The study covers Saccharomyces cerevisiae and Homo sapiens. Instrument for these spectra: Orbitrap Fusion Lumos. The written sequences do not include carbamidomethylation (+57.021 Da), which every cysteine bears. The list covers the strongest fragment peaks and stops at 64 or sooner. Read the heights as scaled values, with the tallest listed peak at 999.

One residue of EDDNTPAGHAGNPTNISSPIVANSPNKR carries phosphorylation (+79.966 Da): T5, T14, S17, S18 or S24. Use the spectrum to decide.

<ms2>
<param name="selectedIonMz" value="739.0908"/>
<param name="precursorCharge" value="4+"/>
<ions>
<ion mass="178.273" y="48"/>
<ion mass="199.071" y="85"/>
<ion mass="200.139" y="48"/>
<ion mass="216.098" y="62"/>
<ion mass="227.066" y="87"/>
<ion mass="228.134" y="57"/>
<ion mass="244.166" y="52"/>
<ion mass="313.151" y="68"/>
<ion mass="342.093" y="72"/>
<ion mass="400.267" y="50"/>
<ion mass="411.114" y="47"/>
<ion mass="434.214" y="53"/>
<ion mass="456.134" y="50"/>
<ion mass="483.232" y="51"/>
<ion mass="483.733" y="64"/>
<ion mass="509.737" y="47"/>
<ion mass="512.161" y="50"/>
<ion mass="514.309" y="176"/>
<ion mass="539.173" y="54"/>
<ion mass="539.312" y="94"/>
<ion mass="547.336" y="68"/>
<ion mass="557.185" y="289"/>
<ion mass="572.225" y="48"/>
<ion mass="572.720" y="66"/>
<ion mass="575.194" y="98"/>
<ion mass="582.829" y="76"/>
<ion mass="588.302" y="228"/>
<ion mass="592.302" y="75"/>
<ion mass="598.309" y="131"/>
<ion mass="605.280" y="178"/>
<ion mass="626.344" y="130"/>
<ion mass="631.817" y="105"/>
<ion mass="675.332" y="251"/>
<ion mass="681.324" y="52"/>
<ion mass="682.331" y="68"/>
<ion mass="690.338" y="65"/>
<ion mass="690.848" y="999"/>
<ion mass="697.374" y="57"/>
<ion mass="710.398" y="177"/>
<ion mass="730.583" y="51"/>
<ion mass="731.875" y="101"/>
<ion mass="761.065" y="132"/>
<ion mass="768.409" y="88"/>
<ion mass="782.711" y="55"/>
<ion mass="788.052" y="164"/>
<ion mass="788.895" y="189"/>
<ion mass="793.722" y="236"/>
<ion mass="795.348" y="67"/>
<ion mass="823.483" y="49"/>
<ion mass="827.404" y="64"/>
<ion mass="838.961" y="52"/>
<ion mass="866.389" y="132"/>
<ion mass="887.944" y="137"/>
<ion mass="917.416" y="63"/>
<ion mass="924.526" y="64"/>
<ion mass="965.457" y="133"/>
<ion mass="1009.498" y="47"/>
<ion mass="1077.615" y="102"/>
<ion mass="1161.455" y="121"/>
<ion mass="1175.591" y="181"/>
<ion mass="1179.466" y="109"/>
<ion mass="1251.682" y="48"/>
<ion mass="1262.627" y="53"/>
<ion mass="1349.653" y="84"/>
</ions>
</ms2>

The answer is S24, corresponding to EDDNTPAGHAGNPTNISSPIVANS(ph)PNKR. Take y10++ at 588.302, y8 at 965.457 and y10 at 1175.591: this evidence fits S24 and not S18. Modification at S24 explains y10++ at 588.302, y8 at 965.457 and y10 at 1175.591; modification at S17 does not. Agreement with y10++ at 588.302, y12++ at 675.332 and y14++ at 788.895 is found for S24 but not for T14.

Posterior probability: 0.99
Fragment assignments:
- 557.185: b5-H2O
- 675.332: y12++
- 793.722: y23+++
- 588.302: y10++
- 788.895: y14++
- 1175.591: y10
- 514.309: y4
- 887.944: y16++
- 965.457: y8
- 866.389: y7
- 626.344: y12-H3PO4++
- 1161.455: b12-H2O
- 1179.466: b12
- 631.817: y11++
- 1077.615: y10-H3PO4
- 731.875: y13++
- 575.194: b5
- 539.312: y10-H3PO4++
- 768.409: y7-H3PO4
- 227.066: b2-H2O
- 1349.653: y12
- 582.829: y11-H3PO4++
- 592.302: y16+++
- 342.093: b3-H2O
- 313.151: internal NTP
- 795.348: y6
- 827.404: y24+++
- 216.098: internal NT
- 228.134: internal NI
- 697.374: y6-H3PO4
- 1262.627: y11
- 434.214: internal PAGHA
- 838.961: y16-H3PO4++
- 483.232: y8++
- 456.134: b4-H2O
- 1251.682: y12-H3PO4
- 200.139: internal NI-CO